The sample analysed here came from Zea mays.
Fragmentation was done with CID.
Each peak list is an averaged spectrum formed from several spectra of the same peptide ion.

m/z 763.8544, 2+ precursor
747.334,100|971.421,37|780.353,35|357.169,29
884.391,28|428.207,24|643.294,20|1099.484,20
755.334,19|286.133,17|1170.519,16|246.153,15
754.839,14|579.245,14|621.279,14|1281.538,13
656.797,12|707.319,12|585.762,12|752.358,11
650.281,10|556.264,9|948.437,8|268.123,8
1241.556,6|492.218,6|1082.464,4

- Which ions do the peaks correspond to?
  246.153 is y(2); 492.218 is y(4); 579.245 is y(5); 650.281 is y(6); 747.334 is y(7); 884.391 is y(8); 971.421 is y(9); 1099.484 is y(10); 1170.519 is y(11); 585.762 is y(11)++; 1241.556 is y(12); 621.279 is y(12)++; 656.797 is y(13)++; 707.319 is y(14)++; 286.133 is b(3); 357.169 is b(4); 428.207 is b(5); 556.264 is b(6); 643.294 is b(7); 780.353 is b(8); 948.437 is b(10); 1281.538 is b(13); 1082.464 is y(10)-NH3; 268.123 is b(3)-H2O; 752.358 is a(8); 754.839 is parent-H2O++; 755.334 is parent-NH3++

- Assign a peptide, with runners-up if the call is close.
  (+42.01)-ATAAAQSHPASMDAR
Estimated confidence: near certain, 99%

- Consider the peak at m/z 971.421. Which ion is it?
  It is y(9) at m/z 971.421: the last 9 residues (SHPASMDAR), charge 1+.

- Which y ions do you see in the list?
  y2, y4, y5, y6, y7, y8, y9, y10, y11, y12, y13 and y14.